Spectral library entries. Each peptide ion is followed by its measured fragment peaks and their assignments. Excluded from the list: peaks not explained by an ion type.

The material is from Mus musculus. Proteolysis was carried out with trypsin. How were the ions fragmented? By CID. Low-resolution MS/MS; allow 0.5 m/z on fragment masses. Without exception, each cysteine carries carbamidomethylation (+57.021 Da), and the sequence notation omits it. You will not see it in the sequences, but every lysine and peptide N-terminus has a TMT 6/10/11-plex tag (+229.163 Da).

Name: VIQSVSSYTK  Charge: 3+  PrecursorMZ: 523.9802
369.76: 446 b5-H2O^2+
376.23: 1390 y1
378.68: 603 b5^2+
407.67: 339 y5^2+
422.16: 379 b6^2+
456.71: 1276 b7-H2O^2+
465.67: 244 b7^2+
477.21: 3042 y2
478.10: 502 y2 M+1
517.86: 10000 precursor-H2O^3+
538.26: 4519 b8-H2O^2+
547.22: 1500 b8^2+
597.80: 2676 b9^2+
756.13: 250 b5
814.19: 267 y5
Confidence in the match: secure